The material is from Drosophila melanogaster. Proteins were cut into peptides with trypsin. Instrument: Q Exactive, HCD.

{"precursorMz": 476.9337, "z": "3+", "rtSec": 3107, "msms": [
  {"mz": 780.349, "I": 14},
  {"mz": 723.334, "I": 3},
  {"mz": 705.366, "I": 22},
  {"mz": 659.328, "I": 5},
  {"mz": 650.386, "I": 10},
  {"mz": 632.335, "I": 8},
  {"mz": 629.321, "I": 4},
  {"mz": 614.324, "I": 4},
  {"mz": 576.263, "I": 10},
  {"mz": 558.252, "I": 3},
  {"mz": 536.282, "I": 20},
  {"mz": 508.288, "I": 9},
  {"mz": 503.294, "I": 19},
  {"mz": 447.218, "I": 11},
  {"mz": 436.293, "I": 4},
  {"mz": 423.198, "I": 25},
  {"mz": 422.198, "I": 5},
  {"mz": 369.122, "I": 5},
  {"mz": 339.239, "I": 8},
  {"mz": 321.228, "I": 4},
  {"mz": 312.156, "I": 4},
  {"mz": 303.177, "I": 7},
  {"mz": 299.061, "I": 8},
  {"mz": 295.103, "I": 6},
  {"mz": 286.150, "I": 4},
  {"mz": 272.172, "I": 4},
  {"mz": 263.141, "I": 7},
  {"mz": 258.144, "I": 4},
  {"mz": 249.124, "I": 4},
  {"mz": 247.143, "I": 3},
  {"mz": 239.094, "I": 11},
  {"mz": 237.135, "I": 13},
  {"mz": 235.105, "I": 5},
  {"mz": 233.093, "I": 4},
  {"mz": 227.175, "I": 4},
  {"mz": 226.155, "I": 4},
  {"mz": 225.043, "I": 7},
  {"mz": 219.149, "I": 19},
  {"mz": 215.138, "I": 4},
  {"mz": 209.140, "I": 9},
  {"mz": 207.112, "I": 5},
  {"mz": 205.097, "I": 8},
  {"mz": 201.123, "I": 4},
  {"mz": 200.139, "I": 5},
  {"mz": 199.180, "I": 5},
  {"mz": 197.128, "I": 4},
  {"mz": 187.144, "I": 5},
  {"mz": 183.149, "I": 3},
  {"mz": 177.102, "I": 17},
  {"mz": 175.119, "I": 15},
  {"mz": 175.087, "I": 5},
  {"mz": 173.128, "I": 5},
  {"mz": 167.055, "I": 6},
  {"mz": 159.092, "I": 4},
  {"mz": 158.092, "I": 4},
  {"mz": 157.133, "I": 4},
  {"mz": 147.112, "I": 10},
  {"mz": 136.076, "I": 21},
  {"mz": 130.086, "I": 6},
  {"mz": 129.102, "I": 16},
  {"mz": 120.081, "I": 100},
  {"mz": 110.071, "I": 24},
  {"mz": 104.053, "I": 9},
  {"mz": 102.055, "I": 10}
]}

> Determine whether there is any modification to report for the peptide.
No modifications to list.

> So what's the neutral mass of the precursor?
Result 1427.779 Da; calc: (m/z − 1.00728) × 3.

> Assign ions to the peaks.
175.119 y(1), 303.177 y(2), 503.294 y(4), 632.335 y(5), 226.155 b(2), 339.239 b(3), 436.293 b(4), 650.386 b(6), 158.092 y(1)-NH3, 286.150 y(2)-NH3, 614.324 y(5)-H2O, 321.228 b(3)-H2O, 312.156 internal PVD, 102.055 imm E, 120.081 imm F

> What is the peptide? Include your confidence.
KPLPVDFESIQR
Confidence: 0.99

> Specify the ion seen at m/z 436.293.
The signal at m/z 436.293 corresponds to b(4), namely the first 4 residues (KPLP), charge 1+.

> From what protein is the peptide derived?
LD23187p (Dmel\CG6686, Q95TU2), residues 673 to 684 (shared; other genes: 1).